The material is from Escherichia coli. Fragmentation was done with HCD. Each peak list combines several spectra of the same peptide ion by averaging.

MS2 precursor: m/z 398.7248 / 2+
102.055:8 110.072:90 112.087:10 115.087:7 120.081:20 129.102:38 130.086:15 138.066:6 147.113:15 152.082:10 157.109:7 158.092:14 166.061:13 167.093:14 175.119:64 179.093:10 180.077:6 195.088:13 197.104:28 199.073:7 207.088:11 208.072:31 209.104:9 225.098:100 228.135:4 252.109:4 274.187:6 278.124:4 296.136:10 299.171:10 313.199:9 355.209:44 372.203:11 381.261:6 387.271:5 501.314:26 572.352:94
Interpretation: SHANIVR
Posterior probability: 99%
Calculated mass: 795.4351 Da
Taxon: Escherichia coli
Peak labels:
y1: 175.119
y2: 274.187
y3: 387.271
y4: 501.314
y5: 572.352
y6²⁺: 355.209
b2: 225.098
b3: 296.136
y1-H2O: 157.109
y1-NH3: 158.092
b2-H2O: 207.088
b3-H2O: 278.124
a2: 197.104
int. HA: 209.104
int. NI: 228.135
int. ANI: 299.171
imm. H: 110.072
imm. R-NH3: 112.087